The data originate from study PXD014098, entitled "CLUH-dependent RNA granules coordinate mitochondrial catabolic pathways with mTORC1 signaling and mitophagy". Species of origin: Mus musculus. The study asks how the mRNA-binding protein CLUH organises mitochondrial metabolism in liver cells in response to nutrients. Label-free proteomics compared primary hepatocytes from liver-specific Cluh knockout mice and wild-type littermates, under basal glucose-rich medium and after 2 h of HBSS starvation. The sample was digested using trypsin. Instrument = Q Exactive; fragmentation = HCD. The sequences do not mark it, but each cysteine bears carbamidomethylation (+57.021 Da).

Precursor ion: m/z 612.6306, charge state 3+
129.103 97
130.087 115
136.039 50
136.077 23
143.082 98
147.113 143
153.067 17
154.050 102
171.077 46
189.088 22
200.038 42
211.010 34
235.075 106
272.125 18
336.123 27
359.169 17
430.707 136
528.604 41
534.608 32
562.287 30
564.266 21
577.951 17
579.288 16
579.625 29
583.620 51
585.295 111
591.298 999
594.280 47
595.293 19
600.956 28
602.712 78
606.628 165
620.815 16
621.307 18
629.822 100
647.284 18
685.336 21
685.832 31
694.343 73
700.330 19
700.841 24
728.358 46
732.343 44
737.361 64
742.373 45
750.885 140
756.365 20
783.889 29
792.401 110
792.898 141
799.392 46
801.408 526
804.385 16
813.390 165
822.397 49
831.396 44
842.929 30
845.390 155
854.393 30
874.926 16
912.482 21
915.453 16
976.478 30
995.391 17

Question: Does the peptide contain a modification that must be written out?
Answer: Yes. What should be reported: oxidation on M2.

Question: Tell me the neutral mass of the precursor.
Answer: 1834.870 Da; that is (m/z − 1.00728) times 3.

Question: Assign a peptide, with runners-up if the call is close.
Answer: SM[+15.9949]TLEIREGRGCGPEK
Reliability: 99%

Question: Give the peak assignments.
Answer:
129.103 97 y1-18
130.087 115 y1-17
136.039 50 none
136.077 23 none
143.082 98 none
147.113 143 y1
153.067 17 none
154.050 102 none
171.077 46 b2-64
189.088 22 none
200.038 42 none
211.010 34 none
235.075 106 b2
272.125 18 b3-64
336.123 27 b3
359.169 17 none
430.707 136 y8^2
528.604 41 none
534.608 32 y14^3
562.287 30 none
564.266 21 none
577.951 17 none
579.288 16 none
579.625 29 none
583.620 51 y15^3
585.295 111 none
591.298 999 precursor-64^3
594.280 47 none
595.293 19 none
600.956 28 none
602.712 78 none
606.628 165 precursor-18^3
620.815 16 y11-18^2
621.307 18 y11-17^2
629.822 100 y11^2
647.284 18 y6
685.336 21 y12-18^2
685.832 31 y12-17^2
694.343 73 y12^2
700.330 19 none
700.841 24 none
728.358 46 none
732.343 44 b13^2
737.361 64 none
742.373 45 y13-17^2
750.885 140 y13^2
756.365 20 none
783.889 29 none
792.401 110 y14-18^2
792.898 141 y14-17^2
799.392 46 none
801.408 526 y14^2
804.385 16 none
813.390 165 none
822.397 49 none
831.396 44 none
842.929 30 y15-64^2
845.390 155 b15^2
854.393 30 none
874.926 16 y15^2
912.482 21 b8-64
915.453 16 none
976.478 30 b8
995.391 17 none